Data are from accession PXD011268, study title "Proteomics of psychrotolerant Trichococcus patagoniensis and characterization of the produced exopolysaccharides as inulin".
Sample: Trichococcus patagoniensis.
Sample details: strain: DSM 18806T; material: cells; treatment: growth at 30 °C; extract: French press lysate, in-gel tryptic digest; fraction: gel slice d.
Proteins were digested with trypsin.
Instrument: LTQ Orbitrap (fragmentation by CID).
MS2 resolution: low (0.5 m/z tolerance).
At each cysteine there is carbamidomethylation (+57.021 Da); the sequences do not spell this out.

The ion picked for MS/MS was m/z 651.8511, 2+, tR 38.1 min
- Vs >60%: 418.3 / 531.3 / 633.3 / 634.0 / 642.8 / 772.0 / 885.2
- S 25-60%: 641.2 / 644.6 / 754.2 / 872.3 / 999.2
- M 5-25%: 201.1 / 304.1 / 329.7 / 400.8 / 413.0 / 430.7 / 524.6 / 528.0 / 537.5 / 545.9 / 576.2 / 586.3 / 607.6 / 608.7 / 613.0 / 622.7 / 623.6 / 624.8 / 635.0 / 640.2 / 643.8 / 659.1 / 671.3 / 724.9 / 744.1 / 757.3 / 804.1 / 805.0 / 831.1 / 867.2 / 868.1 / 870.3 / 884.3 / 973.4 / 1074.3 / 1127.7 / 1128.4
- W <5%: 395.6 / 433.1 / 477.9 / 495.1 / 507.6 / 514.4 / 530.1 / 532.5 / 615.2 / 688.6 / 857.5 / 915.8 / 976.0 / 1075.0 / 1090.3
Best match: DLTTDLLINER (confidence 0.99)
Modified residues: none | Elemental formula: C55H95N15O21 | Theoretical neutral mass: 1301.6827 Da | Explained intensity: 62% | Protein match: Large ribosomal subunit protein bL17 (rplQ, A0A2T5IP66) | Protein positions: 19-29 | Protein's organism: Trichococcus patagoniensis | Neutral mass: 1301.688 Da
Peak labels: {"304.1": "y2", "418.3": "y3", "531.3": "y4", "757.3": "y6", "872.3": "y7", "973.4": "y8", "1074.3": "y9", "537.5": "y9^2", "329.7": "b3", "545.9": "b5", "659.1": "b6", "772.0": "b7", "885.2": "b8", "999.2": "b9", "1128.4": "b10", "413.0": "b4-H2O", "528.0": "b5-H2O", "641.2": "b6-H2O", "754.2": "b7-H2O", "867.2": "b8-H2O", "201.1": "a2", "642.8": "p-H2O^2", "532.5": "y4 isotope", "868.1": "b8-H2O isotope"}